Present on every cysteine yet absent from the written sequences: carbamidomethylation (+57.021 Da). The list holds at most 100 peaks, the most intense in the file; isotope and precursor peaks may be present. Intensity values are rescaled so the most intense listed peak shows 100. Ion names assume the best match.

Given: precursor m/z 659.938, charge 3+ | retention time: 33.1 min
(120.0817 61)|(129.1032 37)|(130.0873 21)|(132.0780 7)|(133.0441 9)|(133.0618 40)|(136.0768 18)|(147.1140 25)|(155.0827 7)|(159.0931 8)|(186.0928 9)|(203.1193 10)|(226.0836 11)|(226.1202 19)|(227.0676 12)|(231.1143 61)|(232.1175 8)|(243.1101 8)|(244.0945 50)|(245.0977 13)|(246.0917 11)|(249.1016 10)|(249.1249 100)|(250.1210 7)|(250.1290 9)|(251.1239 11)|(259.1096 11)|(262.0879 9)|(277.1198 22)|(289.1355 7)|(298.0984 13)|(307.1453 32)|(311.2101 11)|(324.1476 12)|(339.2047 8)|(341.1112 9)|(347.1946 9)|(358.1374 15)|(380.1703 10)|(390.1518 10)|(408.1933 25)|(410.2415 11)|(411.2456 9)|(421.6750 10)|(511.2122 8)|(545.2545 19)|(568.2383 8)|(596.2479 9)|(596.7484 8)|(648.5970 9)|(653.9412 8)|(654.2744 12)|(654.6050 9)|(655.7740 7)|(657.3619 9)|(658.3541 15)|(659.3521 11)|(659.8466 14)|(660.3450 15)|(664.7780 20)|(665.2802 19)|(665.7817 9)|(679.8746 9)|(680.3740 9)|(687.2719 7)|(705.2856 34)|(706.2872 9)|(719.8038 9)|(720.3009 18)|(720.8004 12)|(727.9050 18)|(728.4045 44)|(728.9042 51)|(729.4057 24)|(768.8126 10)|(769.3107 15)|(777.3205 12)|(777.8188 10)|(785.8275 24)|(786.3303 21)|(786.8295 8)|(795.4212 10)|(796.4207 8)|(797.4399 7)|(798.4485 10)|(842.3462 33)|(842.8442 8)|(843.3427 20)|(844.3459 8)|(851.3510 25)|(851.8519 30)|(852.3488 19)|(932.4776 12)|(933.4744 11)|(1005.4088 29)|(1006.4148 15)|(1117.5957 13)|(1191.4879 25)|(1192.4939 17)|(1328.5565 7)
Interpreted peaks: 120.0817 -> imm F | 129.1032 -> y1-H2O | 130.0873 -> y1-NH3 | 133.0441 -> imm C(cam) | 136.0768 -> imm Y | 147.1140 -> y1 | 159.0931 -> imm W | 243.1101 -> NQ internal | 246.0917 -> MN internal | 249.1249 -> a2 | 250.1290 -> a2 isotope | 259.1096 -> b2-H2O | 262.0879 -> TC internal | 277.1198 -> b2 | 289.1355 -> y2-H2O | 298.0984 -> HC internal | 307.1453 -> y2 | 324.1476 -> HW internal | 380.1703 -> a3 | 390.1518 -> b3-H2O | 408.1933 -> y3 | 421.6750 -> y6++ | 511.2122 -> MNQH internal | 545.2545 -> y4 | 596.2479 -> y8++ | 596.7484 -> y8++ isotope | 653.9412 -> parent-H2O+++ | 654.2744 -> parent-H2O+++ isotope | 654.6050 -> parent-H2O+++ 2nd isotope | 655.7740 -> y9-H2O++ | 664.7780 -> y9++ | 665.2802 -> y9++ isotope | 665.7817 -> y9++ 2nd isotope | 687.2719 -> y5-H2O | 705.2856 -> y5 | 706.2872 -> y5 isotope | 719.8038 -> y10-H2O++ | 720.3009 -> y10-NH3++ | 720.8004 -> y10-NH3++ isotope | 769.3107 -> b6-H2O | 777.3205 -> y11-NH3++ | 777.8188 -> y11-NH3++ isotope | 785.8275 -> y11++ | 786.3303 -> y11++ isotope | 786.8295 -> y11++ 2nd isotope | 842.3462 -> y6 | 843.3427 -> y6 isotope | 844.3459 -> y6 2nd isotope | 851.3510 -> y12++ | 851.8519 -> y12++ isotope | 852.3488 -> y12++ 2nd isotope | 1005.4088 -> y7 | 1006.4148 -> y7 isotope | 1191.4879 -> y8 | 1192.4939 -> y8 isotope | 1328.5565 -> y9
Best match: EFMNQHWYHCHTCK (prob. 99%)
PTMs: only the fixed ones
Molecular formula: C86H116N26O23S3
Calculated mass: 1976.7869 Da
Share of listed intensity explained: 60%
Backbone bonds with an ion: 11 of 13
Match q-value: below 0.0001
Neutral mass: 1976.792 Da
Stretches of unproven order: E1-F2, N4-Q5

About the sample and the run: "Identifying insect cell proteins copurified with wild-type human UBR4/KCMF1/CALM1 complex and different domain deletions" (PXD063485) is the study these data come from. The origin of the sample is Trichoplusia ni. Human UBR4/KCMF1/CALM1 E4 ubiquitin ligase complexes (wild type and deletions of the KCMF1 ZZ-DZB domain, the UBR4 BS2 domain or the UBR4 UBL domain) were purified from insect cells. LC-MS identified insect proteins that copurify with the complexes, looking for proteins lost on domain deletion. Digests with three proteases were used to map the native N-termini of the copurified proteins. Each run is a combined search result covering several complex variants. The sample: strain: High Five cells; material: purified recombinant human UBR4/KCMF1/CALM1 complex with copurified insect proteins; extract: HisTrap affinity and size-exclusion purification. The digesting enzyme was trypsin. Setup: Orbitrap Exploris 480, HCD.